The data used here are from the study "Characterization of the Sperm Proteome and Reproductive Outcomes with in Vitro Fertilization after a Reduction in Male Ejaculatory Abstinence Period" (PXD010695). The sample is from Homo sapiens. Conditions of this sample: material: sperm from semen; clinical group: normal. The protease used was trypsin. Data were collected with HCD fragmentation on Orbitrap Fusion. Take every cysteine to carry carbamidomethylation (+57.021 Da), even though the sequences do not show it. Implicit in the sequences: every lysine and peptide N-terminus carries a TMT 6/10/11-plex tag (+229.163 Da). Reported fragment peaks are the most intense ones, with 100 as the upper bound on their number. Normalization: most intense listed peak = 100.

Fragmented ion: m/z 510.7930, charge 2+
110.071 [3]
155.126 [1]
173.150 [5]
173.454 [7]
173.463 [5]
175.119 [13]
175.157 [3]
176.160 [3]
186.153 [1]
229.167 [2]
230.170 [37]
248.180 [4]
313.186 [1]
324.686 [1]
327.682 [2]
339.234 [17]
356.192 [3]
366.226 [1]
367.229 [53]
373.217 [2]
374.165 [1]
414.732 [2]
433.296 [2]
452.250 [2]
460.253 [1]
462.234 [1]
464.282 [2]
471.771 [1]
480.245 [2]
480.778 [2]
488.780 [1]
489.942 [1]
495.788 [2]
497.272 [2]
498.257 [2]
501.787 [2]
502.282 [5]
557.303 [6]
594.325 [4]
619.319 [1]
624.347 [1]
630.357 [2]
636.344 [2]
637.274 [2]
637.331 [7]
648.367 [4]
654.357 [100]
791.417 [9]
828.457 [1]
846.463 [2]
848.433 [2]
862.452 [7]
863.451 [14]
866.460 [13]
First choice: HPPSPTR
Conf.: 95%
Mods: only the fixed ones; Share of listed intensity explained: 72%; Order not fixed by the main ion series: P5-T6
Peak annotations:
m/z 110.07: imm. H
m/z 175.12: y1
m/z 230.17: intact tag
m/z 324.69: b4^2
m/z 327.68: y6^2
m/z 339.23: a1
m/z 356.19: y3-NH3
m/z 367.23: b1
m/z 373.22: y3
m/z 414.73: b6-H2O^2
m/z 460.25: y4
m/z 464.28: b2
m/z 480.25: int. PPSPT
m/z 501.79: p-H2O^2
m/z 502.28: p-NH3^2
m/z 557.30: y5
m/z 630.36: b4-H2O
m/z 636.34: y6-H2O
m/z 637.33: y6-NH3
m/z 648.37: b4
m/z 654.36: y6
m/z 828.46: b6-H2O
m/z 846.46: b6